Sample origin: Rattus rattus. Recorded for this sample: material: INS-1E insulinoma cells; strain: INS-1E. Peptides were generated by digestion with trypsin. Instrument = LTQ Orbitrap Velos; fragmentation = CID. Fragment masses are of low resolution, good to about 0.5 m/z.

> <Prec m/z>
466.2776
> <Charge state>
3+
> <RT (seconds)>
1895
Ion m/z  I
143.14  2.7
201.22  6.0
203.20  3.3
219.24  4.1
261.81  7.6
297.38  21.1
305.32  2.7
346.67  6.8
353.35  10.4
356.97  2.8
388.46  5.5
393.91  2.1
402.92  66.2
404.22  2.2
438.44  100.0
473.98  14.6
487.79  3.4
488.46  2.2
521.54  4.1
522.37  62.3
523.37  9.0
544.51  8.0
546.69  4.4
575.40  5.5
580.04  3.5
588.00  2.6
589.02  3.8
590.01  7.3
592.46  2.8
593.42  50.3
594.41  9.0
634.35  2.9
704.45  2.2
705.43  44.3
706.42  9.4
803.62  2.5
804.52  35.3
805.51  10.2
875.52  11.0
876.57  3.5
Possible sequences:
1) [+304.2054]-VDDAVAAK[+304.2054] [firm]
Modifications: an iTRAQ 8-plex tag on the N-terminus and an iTRAQ 8-plex tag on K8; Monoisotopic mass: 1395.8183 Da; Protein: Uncharacterized protein RGD1561492_predicted (Tmem141, A6JT91); Position in protein: 9-16; Residues the ladder does not order: none
What each peak is: y2 at 522.37, y2^2+ at 261.81, y3 at 593.42, y3^2+ at 297.38, y4^2+ at 346.67, b1 at 404.22, b3 at 634.35, b4 at 705.43, b4^2+ at 353.35, b5 at 804.52, b5^2+ at 402.92, b6 at 875.52, b6^2+ at 438.44, b7^2+ at 473.98, y3-H2O at 575.40, b5-H2O^2+ at 393.91, y2 isotope at 523.37, y3 isotope at 594.41, b4 isotope at 706.42, b5 isotope at 805.51, b6 isotope at 876.57